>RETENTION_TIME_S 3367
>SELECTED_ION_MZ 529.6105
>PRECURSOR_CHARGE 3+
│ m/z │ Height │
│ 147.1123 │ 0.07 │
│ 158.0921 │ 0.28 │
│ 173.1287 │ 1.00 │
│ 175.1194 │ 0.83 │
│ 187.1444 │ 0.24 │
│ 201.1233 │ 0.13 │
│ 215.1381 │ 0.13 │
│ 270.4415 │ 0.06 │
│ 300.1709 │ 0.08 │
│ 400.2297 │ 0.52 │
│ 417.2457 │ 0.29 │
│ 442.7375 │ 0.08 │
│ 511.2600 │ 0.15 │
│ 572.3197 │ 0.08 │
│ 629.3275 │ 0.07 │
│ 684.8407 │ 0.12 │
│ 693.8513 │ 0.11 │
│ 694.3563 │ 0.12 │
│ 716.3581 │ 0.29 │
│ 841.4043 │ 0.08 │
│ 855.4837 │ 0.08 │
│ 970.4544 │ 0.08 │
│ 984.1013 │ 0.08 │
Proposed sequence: SLENGTLRPSDLER (90%)
PTMs: none; Monoisotopic mass: 1585.8060 Da; Error: +2.3 ppm; Explained intensity: 73%; Bond coverage: 5 of 13; Protein: Serine/threonine-protein kinase 24 (STK24, A0A3Q2HQI5); Protein positions: 370-383; Measured neutral mass: 1585.810 Da; Residues whose order the peaks leave open: S1-L2, N4-R8, P9-D11, L12-E13
Identified fragments: 175.1194 is y1, 417.2457 is y3, 716.3581 is y6, 629.3275 is y11(2+), 693.8513 is y12(2+), 201.1233 is b2, 158.0921 is y1-NH3, 684.8407 is y12-H2O(2+), 173.1287 is a2, 187.1444 is int(TL-CO), 215.1381 is int(TL), 694.3563 is y12(2+) 13C

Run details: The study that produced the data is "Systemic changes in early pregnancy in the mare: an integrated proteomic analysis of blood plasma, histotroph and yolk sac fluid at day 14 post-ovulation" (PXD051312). This sample is of Equus caballus origin. The study examines systemic proteome changes in early equine pregnancy by comparing blood plasma from pregnant and non-pregnant Thoroughbred mares at day 14 after ovulation. Plasma results were aligned with proteomes of uterine fluid (histotroph) and conceptus yolk sac fluid from 14-day pregnant mares. Peptides were generated by digestion with trypsin. For these spectra the fragmentation method was HCD.